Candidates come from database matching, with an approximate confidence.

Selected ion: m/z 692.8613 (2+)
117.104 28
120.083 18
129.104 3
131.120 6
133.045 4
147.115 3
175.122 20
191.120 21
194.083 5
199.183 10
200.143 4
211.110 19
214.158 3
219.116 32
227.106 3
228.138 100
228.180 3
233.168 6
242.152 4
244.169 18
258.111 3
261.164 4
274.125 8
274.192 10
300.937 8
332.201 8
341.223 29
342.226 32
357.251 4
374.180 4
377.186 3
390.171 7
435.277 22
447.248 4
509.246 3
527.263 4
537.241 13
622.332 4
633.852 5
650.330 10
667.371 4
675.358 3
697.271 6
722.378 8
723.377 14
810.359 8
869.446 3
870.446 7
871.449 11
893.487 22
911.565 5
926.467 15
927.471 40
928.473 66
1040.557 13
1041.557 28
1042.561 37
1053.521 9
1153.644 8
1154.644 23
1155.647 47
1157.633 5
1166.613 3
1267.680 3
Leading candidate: AFIC(cam)PEYFIPK
Match confidence: confident, 99%
Formula: C68H97N13O16S
Mass error: +13.2 ppm
Matched intensity: 17%
Backbone bonds with an ion: 6 of 10
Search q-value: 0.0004
Residues the ladder does not order: A1-F2, P5-F8
Explained peaks:
* 219.116 = b2
* 893.487 = y7
* 191.120 = a2
* 120.083 = Imm-F
* 244.169 = y2
* 1053.521 = y8
* 332.201 = b3
* 133.045 = Imm-C(cam)
* 527.263 = y8^2
* 357.251 = y3
* 447.248 = y7^2
* 1166.613 = y9
* 147.115 = y1
* 129.104 = y1-18

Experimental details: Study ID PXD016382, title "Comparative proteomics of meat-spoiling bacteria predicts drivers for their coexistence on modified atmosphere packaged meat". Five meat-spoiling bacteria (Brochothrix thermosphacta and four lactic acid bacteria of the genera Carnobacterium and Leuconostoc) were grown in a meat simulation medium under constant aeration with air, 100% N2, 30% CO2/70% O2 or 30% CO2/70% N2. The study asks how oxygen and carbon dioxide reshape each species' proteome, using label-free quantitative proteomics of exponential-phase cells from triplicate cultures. Proteolysis: trypsin. Instrument used: Q Exactive HF-X. Fragmentation used: HCD.